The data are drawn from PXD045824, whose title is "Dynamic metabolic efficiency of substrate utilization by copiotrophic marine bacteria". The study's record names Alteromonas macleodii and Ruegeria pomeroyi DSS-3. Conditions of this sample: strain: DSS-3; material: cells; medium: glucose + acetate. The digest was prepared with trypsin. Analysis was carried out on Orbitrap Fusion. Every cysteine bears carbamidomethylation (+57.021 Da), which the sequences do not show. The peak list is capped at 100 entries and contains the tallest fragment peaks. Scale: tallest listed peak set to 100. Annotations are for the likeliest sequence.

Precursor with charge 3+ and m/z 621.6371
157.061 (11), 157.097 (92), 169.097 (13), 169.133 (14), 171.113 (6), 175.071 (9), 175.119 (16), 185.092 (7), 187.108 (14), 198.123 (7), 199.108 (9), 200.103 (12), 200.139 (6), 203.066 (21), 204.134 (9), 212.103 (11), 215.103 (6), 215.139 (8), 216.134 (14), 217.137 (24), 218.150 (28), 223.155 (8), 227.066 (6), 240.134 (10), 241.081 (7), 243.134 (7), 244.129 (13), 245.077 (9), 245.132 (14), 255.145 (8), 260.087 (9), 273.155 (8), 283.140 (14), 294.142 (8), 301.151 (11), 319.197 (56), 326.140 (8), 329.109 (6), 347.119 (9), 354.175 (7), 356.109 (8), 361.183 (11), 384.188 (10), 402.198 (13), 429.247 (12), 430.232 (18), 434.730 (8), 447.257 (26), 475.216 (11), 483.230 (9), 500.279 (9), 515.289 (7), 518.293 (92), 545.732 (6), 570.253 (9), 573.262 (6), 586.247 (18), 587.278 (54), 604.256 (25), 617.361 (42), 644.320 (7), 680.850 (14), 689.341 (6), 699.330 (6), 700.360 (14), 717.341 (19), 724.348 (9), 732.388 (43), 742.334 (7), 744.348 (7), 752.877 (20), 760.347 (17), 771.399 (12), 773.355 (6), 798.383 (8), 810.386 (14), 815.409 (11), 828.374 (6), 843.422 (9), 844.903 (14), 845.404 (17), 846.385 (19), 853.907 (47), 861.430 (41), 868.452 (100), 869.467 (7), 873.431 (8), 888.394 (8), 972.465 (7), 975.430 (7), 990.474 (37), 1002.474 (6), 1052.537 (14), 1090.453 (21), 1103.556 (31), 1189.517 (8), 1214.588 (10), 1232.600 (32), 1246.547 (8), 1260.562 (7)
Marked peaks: 218.150 [y2 +AK]; 319.197 [y3 +T]; 447.257 [y4 +Q]; 518.293 [y5 +A]; 617.361 [y6 +V]; 732.388 [y7 +D]; 861.430 [y8 +E]; 990.474 [y9 +E]; 1103.556 [y10 +L]; 1232.600 [y11 +E]; 680.850 [y12^2 +K]; 752.877 [y14^2 +GS]; 810.386 [y15^2 +D]; 853.907 [y16^2 +S]; 157.097 [b2 +GV]; 244.129 [b3 +S]; 760.347 [b8]; 873.431 [b9 +L]; 1002.474 [b10 +E]; 1246.547 [b12 +ED]; 200.139 [y2-H2O]; 429.247 [y4-H2O]; 430.232 [y4-NH3]; 500.279 [y5-H2O]; 843.422 [y8-H2O]; 972.465 [y9-H2O]; 1214.588 [y11-H2O]; 844.903 [y16-H2O^2]; 742.334 [b8-H2O]; 216.134 [a3]; 169.097 [internal-VS-H2O]; 171.113 [internal-VA]; 175.071 [internal-SD-CO]; 187.108 [internal-VS]; 200.103 [internal-AQ]; 203.066 [internal-SD]; 215.103 [internal-DV]; 215.139 [internal-EL-CO]; 227.066 [internal-ED-H2O]; 243.134 [internal-EL]; 245.077 [internal-ED]; 255.145 [internal-GSK-H2O]; 260.087 [internal-SDG]; 273.155 [internal-GSK]; 283.140 [internal-AQT-H2O]; 301.151 [internal-AQT]; 347.119 [internal-SDGS]; 402.198 [internal-GSKE]; 845.404 [y16-H2O^2 iso1]
Proposed peptides:
* GVSDGSKELEEDVAQTAK: 0.99
Modified residues: none; Monoisotopic mass: 1861.8905 Da; Error: -0.6 ppm; Matched intensity: 60%; Bond coverage: 14 of 17; From protein: Sec-independent protein translocase protein TatA (tatA, Q5LQ13); Location: 43-60; Taxon: Ruegeria pomeroyi; Neutral mass: 1861.889 Da